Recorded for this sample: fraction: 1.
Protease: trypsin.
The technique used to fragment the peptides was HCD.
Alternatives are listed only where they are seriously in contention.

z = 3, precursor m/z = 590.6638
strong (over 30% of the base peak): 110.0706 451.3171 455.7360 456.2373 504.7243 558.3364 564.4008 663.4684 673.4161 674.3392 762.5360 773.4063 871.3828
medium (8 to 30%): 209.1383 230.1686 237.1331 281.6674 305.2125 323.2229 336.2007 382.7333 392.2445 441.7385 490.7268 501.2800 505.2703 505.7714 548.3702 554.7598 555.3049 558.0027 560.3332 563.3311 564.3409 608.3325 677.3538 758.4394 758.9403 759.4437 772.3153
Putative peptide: (+304.21)-S(+79.97)GQDVHVVLK(+304.21) (secure)
Mods: a TMTpro tag on the N-terminus, phosphorylation on S1 and a TMTpro tag on K10
Theoretical neutral mass: 1768.9734 Da
Precursor mass error: -2.2 ppm
Explained intensity: 66%
Bond coverage: 6 of 9
Observed mass: 1768.970 Da
Termini: one end was not made by the enzyme
Residues whose order the peaks leave open: S1-D4
Fragment assignments: {"H immonium": 110.07, "int. VH-CO": 209.14, "int. VH": 237.13, "cleaved tag": 305.21, "int. VHV": 336.20, "y1": 451.32, "b6-H3PO4(2+)": 455.74, "b6-H3PO4(2+) isotope": 456.24, "b6(2+)": 504.72, "b7-H3PO4(2+)": 505.27, "precursor-H3PO4(3+)": 558.00, "y2": 564.40, "y3": 663.47, "b4-H3PO4": 674.34, "y4": 762.54, "b4": 772.32, "b5-H3PO4": 773.41, "b5": 871.38}